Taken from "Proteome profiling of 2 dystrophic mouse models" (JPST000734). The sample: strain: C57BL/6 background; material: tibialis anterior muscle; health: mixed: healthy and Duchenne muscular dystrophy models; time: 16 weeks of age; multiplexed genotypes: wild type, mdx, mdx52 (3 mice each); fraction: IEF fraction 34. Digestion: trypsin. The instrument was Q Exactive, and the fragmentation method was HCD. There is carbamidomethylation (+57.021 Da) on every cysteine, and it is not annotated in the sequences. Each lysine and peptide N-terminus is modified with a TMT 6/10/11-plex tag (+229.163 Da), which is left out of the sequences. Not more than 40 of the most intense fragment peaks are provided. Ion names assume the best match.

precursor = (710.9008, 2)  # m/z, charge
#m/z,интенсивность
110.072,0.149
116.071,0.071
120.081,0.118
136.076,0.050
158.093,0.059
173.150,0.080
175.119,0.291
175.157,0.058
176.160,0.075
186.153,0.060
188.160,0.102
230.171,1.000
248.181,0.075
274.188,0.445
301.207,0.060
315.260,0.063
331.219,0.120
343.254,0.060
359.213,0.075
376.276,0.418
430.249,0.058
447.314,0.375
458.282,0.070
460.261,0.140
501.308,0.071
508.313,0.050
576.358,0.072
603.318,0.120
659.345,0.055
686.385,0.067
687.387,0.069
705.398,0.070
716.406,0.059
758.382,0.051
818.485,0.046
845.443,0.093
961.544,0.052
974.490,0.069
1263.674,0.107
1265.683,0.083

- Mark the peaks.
  230.171 is tag ion, 331.219 is b1, 376.276 is y1, 447.314 is y2, 460.261 is b2, 576.358 is y3, 603.318 is b3, 687.387 is y4-18, 705.398 is y4, 716.406 is b4, 818.485 is y5, 845.443 is b5, 961.544 is y6, 974.490 is b6

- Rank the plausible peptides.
  * TEE(+14.02)LEEAK: probable

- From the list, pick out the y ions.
  y1, y2, y3, y4, y5 and y6.

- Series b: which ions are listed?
  b1, b2, b3, b4, b5 and b6.

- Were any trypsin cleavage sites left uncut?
  Missed cleavages: none.